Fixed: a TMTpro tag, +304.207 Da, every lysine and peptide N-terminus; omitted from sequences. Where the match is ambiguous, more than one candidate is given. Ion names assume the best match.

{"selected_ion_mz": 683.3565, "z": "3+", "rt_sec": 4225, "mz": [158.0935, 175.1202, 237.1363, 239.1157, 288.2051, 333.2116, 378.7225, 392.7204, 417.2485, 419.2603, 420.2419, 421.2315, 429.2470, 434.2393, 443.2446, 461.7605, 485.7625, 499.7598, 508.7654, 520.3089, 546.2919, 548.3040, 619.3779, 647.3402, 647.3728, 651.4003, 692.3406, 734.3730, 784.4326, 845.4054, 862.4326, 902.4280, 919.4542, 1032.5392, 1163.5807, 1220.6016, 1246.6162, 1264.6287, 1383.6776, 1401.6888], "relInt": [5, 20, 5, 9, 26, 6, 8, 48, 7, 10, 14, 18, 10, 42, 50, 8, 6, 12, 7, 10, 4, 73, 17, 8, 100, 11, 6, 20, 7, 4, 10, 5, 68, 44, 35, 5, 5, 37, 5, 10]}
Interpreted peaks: y1-NH3 at 158.09; y1 at 175.12; VH internal at 237.14; HT internal at 239.12; y2 at 288.21; b4 2+ at 392.72; y3 at 417.25; b1 at 419.26; b5-H2O 2+ at 434.24; b5 2+ at 443.24; b6-H2O 2+ at 499.76; b6 2+ at 508.77; a2 at 520.31; y4 at 546.29; b2 at 548.30; a3 at 619.38; y5 at 647.34; b3 at 647.37; y12-H2O 2+ at 692.34; y6 at 734.37; b4 at 784.43; y7-NH3 at 845.41; y7 at 862.43; y8-NH3 at 902.43; y8 at 919.45; y9 at 1032.54; y10 at 1163.58; y11-H2O at 1246.62; y11 at 1264.63; y12-H2O at 1383.68; y12 at 1401.69
Top hit: NEVHTMLGQSTEEIR (very strong, 99%)
PTMs: only the fixed ones
Chemical formula: C79[13C]7H143N23[15N]2O30S
Precursor error: +7.2 ppm
Share of listed intensity explained: 89%
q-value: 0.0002
Source protein: Apolipoprotein E (Apoe, P08226)
Position in protein: 130-144
Species: Mus musculus

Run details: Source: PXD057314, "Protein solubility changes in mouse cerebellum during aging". Derived from Mus musculus. The study examines how protein solubility in mouse cerebellum changes with age, profiling soluble and insoluble (insolubilome) tissue fractions. Samples were pooled in one 18-plex TMT set, and each run is one basic pH reverse phase fraction of that pooled mix. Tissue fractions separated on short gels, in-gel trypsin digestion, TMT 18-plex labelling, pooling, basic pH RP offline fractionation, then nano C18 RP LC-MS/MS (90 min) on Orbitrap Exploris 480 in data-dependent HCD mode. Recorded for this sample: run type: fraction series; material: cerebellum; fraction: 54. Proteolysis: trypsin. MS/MS on Orbitrap Exploris 480, fragmentation by HCD.